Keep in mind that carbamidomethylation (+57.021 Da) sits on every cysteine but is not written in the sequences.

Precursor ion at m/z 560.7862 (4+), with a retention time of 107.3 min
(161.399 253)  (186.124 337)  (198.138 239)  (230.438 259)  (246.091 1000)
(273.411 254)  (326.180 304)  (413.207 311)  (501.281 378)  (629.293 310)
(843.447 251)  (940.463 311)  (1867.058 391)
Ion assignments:
326.18: y3
413.21: b8-H2O++
629.29: b6
940.46: y8
Shortlist:
* GDKDVNTLMNVLEEEVKAHV (60%)
* another sequence or form (40%)

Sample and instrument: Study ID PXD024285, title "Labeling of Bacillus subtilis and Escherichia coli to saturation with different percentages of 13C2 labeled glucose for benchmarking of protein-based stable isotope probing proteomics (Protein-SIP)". Species in the dataset: Escherichia coli and Bacillus subtilis subsp. subtilis 6051-HGW. Conditions of this sample: strain: ATCC 6051; material: cells; medium: Bacillus minimal medium with glucose; treatment: glucose-2-13C labeling; dose: 0% 13C2 glucose (natural abundance). The protease used was trypsin. Run on Q Exactive Plus, fragmented with HCD.